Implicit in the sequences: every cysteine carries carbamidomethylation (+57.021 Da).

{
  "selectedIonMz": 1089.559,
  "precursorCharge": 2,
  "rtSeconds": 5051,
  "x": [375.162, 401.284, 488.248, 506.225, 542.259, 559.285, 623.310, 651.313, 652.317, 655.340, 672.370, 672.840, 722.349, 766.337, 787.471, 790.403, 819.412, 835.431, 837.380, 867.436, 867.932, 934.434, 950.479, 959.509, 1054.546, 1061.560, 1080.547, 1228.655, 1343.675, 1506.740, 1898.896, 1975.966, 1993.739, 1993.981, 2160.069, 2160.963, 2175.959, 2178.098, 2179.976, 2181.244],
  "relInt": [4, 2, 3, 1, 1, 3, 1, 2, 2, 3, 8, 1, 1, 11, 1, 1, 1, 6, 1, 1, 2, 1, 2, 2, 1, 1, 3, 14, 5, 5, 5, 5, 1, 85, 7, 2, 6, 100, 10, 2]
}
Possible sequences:
* AIPYNLYDPATGDSDIALLR (0.90)
Molecular formula: C98H152N24O32 | Monoisotopic mass: 2177.1004 Da | Share of listed intensity explained: 85% | Cleavages seen: 9 of 19
Peaks accounted for: 401.284: y3, 787.471: y7, 959.509: y9, 1228.655: y12, 1343.675: y13, 1506.740: y14, 867.436: y16^2+, 1993.981: y18, 559.285: b5, 672.370: b6, 835.431: b7, 1975.966: y18-18, 542.259: b5-17, 655.340: b6-17, 1080.547: precursor-18^2+, 2178.098: precursor, 375.162: internal-PYN, 488.248: internal-IPYN, 506.225: internal-NLYD, 651.313: internal-PYNLY, 766.337: internal-PYNLYD, 867.932: y16^2+ isotope

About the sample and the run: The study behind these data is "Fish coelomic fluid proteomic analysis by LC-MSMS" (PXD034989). Protease for the digest: trypsin. Spectrometer: timsTOF Pro.